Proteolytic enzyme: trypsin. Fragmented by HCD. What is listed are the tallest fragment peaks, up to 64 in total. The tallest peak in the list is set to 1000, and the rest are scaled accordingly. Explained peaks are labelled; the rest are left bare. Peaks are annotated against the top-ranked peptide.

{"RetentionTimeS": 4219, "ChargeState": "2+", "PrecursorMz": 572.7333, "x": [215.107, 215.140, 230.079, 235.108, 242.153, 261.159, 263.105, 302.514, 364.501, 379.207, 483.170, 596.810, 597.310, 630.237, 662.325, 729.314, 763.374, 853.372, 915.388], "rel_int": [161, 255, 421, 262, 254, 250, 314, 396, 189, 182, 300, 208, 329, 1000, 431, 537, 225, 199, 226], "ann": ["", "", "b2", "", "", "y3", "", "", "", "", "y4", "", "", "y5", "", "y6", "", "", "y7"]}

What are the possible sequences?
DNWVFC[+119.0041]GGK, 90%

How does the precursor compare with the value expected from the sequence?
Calc. m/z 572.7312, error +3.8 ppm.

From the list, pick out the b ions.
b2.